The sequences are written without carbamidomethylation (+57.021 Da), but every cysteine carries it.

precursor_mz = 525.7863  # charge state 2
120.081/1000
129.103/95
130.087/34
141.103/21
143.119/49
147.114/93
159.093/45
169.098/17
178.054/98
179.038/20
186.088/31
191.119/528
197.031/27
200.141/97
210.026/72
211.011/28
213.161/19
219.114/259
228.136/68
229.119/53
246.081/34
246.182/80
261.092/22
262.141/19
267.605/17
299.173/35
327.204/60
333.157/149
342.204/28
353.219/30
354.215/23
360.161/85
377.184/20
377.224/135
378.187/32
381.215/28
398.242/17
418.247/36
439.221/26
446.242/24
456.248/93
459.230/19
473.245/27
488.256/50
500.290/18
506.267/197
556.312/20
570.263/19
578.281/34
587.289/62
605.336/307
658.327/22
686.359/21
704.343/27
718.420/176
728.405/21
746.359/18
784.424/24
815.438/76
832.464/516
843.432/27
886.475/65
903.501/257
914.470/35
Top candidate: FANLVEMVK (0.99)
Modifications: none
Theoretical neutral mass: 1049.5580 Da
Mass error: +0.1 ppm
Cleavages seen: 8 of 8
Precursor neutral mass: 1049.558 Da
Peptide ends: one end was not made by the enzyme
Residues whose order the peaks leave open: none
Matched peaks: {"120.081": "Imm-F", "191.119": "a2", "832.464": "y7", "605.336": "y5", "219.114": "b2", "903.501": "y8", "506.267": "y4", "718.420": "y6", "333.157": "b3", "377.224": "y3", "200.141": "int(NL-CO)", "129.103": "y1-H2O", "147.114": "y1", "456.248": "int(NLVE)", "360.161": "int(VEM)", "246.182": "y2", "815.438": "y7-NH3", "228.136": "int(NL)", "886.475": "y8-NH3", "327.204": "int(NLV)", "229.119": "int(VE)", "488.256": "y4-H2O", "418.247": "a4", "299.173": "int(ANL)", "130.087": "y1-NH3", "186.088": "int(AN)", "342.204": "int(LVE)", "473.245": "int(LVEM)", "446.242": "b4", "261.092": "int(EM)", "213.161": "int(LV)", "459.230": "int(VEMV)", "398.242": "int(ANLV)"}

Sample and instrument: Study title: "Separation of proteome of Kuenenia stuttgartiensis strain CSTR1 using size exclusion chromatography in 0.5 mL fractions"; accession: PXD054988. The sample is from Candidatus Kuenenia stuttgartensis. The sample: run type: fraction series; strain: CSTR1; material: cell extract; extract: size exclusion fraction F4 (0.5 mL); fraction: F4. Proteins were proteolysed with trypsin. These are HCD spectra acquired on Orbitrap Fusion.